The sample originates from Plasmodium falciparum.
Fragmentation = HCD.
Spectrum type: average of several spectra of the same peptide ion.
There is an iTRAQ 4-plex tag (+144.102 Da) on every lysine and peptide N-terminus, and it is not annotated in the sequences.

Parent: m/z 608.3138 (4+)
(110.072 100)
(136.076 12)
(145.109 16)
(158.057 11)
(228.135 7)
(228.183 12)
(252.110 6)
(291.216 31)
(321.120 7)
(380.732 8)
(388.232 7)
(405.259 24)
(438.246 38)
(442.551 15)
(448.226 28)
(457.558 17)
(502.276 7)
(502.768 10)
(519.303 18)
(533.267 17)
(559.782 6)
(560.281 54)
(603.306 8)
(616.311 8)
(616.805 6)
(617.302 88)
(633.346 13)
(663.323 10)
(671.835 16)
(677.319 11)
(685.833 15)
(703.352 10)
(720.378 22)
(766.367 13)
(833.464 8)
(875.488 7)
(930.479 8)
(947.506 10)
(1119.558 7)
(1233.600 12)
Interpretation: NKTQDEDNHLNLSNNNK 99%
Modified residues: only the fixed ones | Formula: C91[13C]9H164N31[15N]3O36 | Share of listed intensity explained: 79% | Bonds covered: 13 of 16 | Species: Plasmodium falciparum | Residues whose order the peaks leave open: N1-Q4
Peak labels: imm(H) at 110.072; intact tag at 145.109; LN internal at 228.135; NH internal at 252.110; y1 at 291.216; b4++ at 380.732; y2-NH3 at 388.232; y2 at 405.259; b5++ at 438.246; b9+++ at 457.558; y3-NH3 at 502.276; b6++ at 502.768; y3 at 519.303; b11+++ at 533.267; b7++ at 560.281; b8++ at 617.302; y4 at 633.346; b9-NH3++ at 677.319; b9++ at 685.833; y5-NH3 at 703.352; y5 at 720.378; y6 at 833.464; b5 at 875.488; y7-NH3 at 930.479; y7 at 947.506; b7 at 1119.558; b8 at 1233.600